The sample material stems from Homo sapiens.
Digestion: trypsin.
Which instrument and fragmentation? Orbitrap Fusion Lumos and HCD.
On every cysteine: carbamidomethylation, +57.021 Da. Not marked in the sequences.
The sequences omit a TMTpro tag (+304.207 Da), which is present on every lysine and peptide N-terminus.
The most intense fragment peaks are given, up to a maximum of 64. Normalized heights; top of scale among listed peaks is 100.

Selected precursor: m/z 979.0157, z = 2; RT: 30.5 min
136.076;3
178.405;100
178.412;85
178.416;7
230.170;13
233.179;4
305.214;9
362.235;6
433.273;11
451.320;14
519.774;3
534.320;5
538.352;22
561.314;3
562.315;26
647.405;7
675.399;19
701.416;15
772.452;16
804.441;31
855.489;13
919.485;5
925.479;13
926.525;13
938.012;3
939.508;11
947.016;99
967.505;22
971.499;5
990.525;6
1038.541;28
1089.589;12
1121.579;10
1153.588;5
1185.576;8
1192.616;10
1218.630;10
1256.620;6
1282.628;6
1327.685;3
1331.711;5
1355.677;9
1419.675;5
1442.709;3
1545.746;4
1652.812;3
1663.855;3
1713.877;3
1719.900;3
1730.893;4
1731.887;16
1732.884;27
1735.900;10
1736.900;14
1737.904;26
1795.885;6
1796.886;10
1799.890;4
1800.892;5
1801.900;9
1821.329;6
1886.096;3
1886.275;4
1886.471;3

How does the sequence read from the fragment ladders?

Given a precursor m/z of 979.0157 and a charge of 2+, the neutral mass equals 1956.017 Da.

From the C-terminus, the y series, with water plus one proton (19.018) as its origin:
y1 451.320: +432.302 = K(+304.21)
y2 538.352: +87.032 = S
y3 701.416: +163.064 = Y
y4 772.452: +71.036 = A
y5 919.485: +147.033 = M(+15.99)
y6 990.525: +71.040 = A
y7 1153.588: +163.063 = Y
y8 1282.628: +129.040 = E
Beyond the last y ion, up to the whole peptide (MH+): 674.40 = an open gap

b series, N-terminal end first, starting from the mass of a proton (1.007):
b1 362.235: +361.228 = G with the terminal +304.21
b2 433.273: +71.038 = A
b3 562.315: +129.042 = E
b4 675.399: +113.084 = L/I
b5 804.441: +129.042 = E
b6 967.505: +163.064 = Y
b7 1038.541: +71.036 = A
b8 1185.576: +147.035 = M(+15.99)
b9 1256.620: +71.044 = A
b10 1419.675: +163.055 = Y
What remains between the final b ion and the whole peptide (MH+, less water)? 519.34 = perhaps K(+304.21) + S (order unknown)

Result: GAEIEYAM[Oxidation]AYSK, 1956.016 Da (calculated). Caveat: nothing in these steps tells L from I.

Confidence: 99%
Marked peaks: 947.02 (precursor-CH4SO++) | 804.44 (b5) | 1038.54 (b7) | 562.32 (b3) | 538.35 (y2) | 967.51 (b6) | 675.40 (b4) | 772.45 (y4) | 701.42 (y3) | 451.32 (y1) | 926.53 (y6-CH4SO) | 855.49 (y5-CH4SO) | 1089.59 (y7-CH4SO) | 939.51 (a6) | 433.27 (b2) | 1218.63 (y8-CH4SO) | 1192.62 (b9-CH4SO) | 1121.58 (b8-CH4SO) | 1355.68 (b10-CH4SO) | 305.21 (whole tag) | 1185.58 (b8) | 647.41 (a4) | 1282.63 (y8) | 362.24 (b1) | 990.53 (y6) | 1256.62 (b9) | 534.32 (a3) | 1419.68 (b10) | 1331.71 (y9-CH4SO) | 1153.59 (y7) | 919.49 (y5) | 136.08 (immonium Y) | 1442.71 (b11-CH4SO)